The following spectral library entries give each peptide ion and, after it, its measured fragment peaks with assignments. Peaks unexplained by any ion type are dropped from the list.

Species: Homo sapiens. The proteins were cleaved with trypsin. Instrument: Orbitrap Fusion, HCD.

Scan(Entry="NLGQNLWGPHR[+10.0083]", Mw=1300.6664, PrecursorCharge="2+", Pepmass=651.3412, MZ=[1075.558, 1074.549, 476.262, 200.140, 662.341, 889.475, 228.134, 775.423, 419.238, 185.126, 642.831, 1017.518, 1057.530, 529.257], rel_int=[100, 82, 77, 75, 68, 43, 28, 27, 20, 19, 17, 16, 12, 10], label=["y9 13C", "y9", "y4", "a2", "y5", "y7", "b2", "y6", "y3", "y1", "parent-NH3^2", "y8", "y9-NH3", "y9-NH3^2"])
Confidence in the match: very high, 99%

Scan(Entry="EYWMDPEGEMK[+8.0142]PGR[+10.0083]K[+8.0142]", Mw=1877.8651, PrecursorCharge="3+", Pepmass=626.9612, MZ=[577.814, 159.092, 265.118, 475.310, 635.327, 700.847, 928.529, 461.181, 1154.617, 793.888, 742.464, 568.808, 136.076, 611.418, 464.766, 293.115, 227.101, 1057.558, 413.165, 785.375, 137.117, 199.108, 871.499, 680.316, 520.277, 544.206, 275.103, 1269.639, 479.190], rel_int=[100, 59, 31, 30, 26, 23, 17, 16, 14, 12, 12, 10, 9, 9, 8, 6, 6, 6, 5, 5, 4, 4, 4, 4, 4, 3, 3, 3, 3], label=["y10^2", "imm. W", "a2", "y4", "y11^2", "y12^2", "y8", "b3-H2O", "y10", "y13^2", "y6", "y10-H2O^2", "imm. Y", "y5", "y8^2", "b2", "internal-PE", "y9", "internal-PEGE", "y13-NH3^2", "y1-H2O", "internal-PE-CO", "y7", "internal-PEGEMK[+8.0142]", "y9-H2O^2", "internal-PEGEM", "b2-H2O", "y11", "b3"])
Confidence in the match: very high, 99%

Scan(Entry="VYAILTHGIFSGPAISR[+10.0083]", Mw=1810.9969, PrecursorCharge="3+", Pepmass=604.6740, MZ=[136.076, 1014.562, 235.143, 844.455, 775.439, 576.314, 120.080, 263.138, 697.387, 1151.615, 610.356, 185.127, 553.334, 683.378, 593.339, 207.113, 626.842, 739.917, 235.108, 1252.653, 334.178, 239.112, 957.534, 567.314], rel_int=[100, 70, 58, 37, 31, 27, 24, 23, 23, 19, 17, 13, 13, 12, 12, 12, 10, 10, 9, 9, 9, 9, 8, 7], label=["imm. Y", "y10", "a2", "y8", "y15^2", "y11^2", "imm. F", "b2", "y7", "y11", "y6", "y1", "y5", "y13^2", "y6-NH3", "internal-YA-CO", "y12^2", "y14^2", "internal-YA", "y12", "b3", "internal-TH", "y9", "y11-H2O^2"])
Confidence in the match: very high, 99%

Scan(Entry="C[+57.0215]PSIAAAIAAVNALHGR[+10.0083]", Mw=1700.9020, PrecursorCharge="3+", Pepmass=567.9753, MZ=[677.370, 918.515, 671.315, 847.484, 776.446, 563.329, 214.120, 784.407, 492.294, 185.129, 251.151, 516.311, 379.209, 242.151, 133.042], rel_int=[100, 52, 47, 44, 36, 27, 19, 19, 18, 13, 13, 12, 12, 10, 7], label=["y6", "y9", "b7", "y8", "y7", "y5", "internal-VN", "b8", "y4", "y1", "internal-LH", "y10^2", "y3", "y2", "a1"])
Confidence in the match: very high, 99%